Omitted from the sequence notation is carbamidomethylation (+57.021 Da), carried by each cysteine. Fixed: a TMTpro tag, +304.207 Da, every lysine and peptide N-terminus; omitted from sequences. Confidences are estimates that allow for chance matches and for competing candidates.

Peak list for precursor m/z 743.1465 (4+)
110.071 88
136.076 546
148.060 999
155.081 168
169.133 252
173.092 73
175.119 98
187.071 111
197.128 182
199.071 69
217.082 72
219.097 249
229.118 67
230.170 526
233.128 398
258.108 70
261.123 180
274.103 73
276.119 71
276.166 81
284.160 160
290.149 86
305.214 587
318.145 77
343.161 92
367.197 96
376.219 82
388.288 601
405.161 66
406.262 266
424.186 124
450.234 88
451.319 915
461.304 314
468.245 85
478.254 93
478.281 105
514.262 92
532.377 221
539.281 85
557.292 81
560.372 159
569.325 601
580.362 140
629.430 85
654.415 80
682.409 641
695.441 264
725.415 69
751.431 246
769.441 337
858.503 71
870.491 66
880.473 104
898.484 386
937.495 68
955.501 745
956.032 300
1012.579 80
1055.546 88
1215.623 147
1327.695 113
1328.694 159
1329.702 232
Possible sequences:
  TYLSEGPYYVKPVSTTAVEGAE, probability 0.99
PTMs: only the fixed ones
Chemical formula: C123[13C]14H211N25[15N]4O43
Precursor error: +0.1 ppm
Bond coverage: 11 of 21
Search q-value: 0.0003
Order taken from the database: P7-Y8, Y9-V18
Assigned peaks: y1 at 148.060; y2 at 219.097; y3 at 276.119; y4 at 405.161; b1 at 406.262; b2 at 569.325; b3 at 682.409; b4 at 769.441; b5 at 898.484; b6 at 955.501; b8 at 1215.623; y3-H2O at 258.108; b4-H2O at 751.431; b5-H2O at 880.473; b6-H2O at 937.495; a3 at 654.415; a5 at 870.491; internal-GP at 155.081; internal-PV-CO at 169.133; internal-TA at 173.092; internal-EG at 187.071; internal-PV at 197.128; internal-SE-H2O at 199.071; internal-SE at 217.082; internal-VE at 229.118; internal-PY-CO at 233.128; internal-PY at 261.123; internal-SEG at 274.103; internal-PVS at 284.160; internal-GPY at 318.145; internal-PYY at 424.186; internal-VK at 532.377; internal-PVSTTA at 557.292; internal-VKP at 629.430; internal-YVK at 695.441; internal-YYVK at 858.503; imm(Y) at 136.076; tag ion at 305.214

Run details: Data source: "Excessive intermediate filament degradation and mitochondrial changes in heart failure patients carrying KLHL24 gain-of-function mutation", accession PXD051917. Sample origin: Homo sapiens. The sample was digested using trypsin. Instrument = Orbitrap Exploris 480; fragmentation = HCD.